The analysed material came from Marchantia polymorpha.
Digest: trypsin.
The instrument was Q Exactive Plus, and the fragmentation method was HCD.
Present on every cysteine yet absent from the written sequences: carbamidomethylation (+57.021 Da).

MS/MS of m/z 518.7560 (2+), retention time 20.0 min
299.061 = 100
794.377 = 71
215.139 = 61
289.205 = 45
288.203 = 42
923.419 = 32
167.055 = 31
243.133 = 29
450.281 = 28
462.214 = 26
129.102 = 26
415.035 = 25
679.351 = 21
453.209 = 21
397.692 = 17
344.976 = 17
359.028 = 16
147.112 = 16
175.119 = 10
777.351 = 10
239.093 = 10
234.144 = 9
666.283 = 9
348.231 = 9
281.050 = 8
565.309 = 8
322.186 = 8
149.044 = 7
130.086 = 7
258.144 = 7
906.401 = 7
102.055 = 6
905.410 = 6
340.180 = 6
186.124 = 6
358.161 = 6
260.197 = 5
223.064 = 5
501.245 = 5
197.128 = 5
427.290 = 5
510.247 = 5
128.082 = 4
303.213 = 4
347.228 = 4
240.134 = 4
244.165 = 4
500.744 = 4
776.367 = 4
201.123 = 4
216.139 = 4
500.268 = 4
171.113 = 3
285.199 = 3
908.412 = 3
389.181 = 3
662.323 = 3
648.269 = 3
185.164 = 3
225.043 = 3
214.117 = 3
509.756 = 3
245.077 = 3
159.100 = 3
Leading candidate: LEDNDFRK (99%)
Mods: none; Chemical formula: C44H69N13O16; Share of listed intensity explained: 49%; Bond coverage: 7 of 7; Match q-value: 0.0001; Source protein: NADP-dependent oxidoreductase domain-containing protein (AXG93_4905s1160, A0A176VKX2); Location: 226-233; Residues whose order the peaks leave open: none
Peaks accounted for:
m/z 102.06: imm(E)
m/z 129.10: y(1)-18
m/z 130.09: y(1)-17
m/z 147.11: y(1)
m/z 215.14: a(2)
m/z 243.13: b(2)
m/z 245.08: internal ED
m/z 303.21: y(2)
m/z 340.18: y(5)^2
m/z 358.16: b(3)
m/z 389.18: y(6)-17^2
m/z 397.69: y(6)^2
m/z 450.28: y(3)
m/z 453.21: y(7)-18^2
m/z 462.21: y(7)^2
m/z 510.25: p-17^2
m/z 565.31: y(4)
m/z 662.32: y(5)-17
m/z 679.35: y(5)
m/z 776.37: y(6)-18
m/z 777.35: y(6)-17
m/z 794.38: y(6)
m/z 905.41: y(7)-18
m/z 906.40: y(7)-17
m/z 923.42: y(7)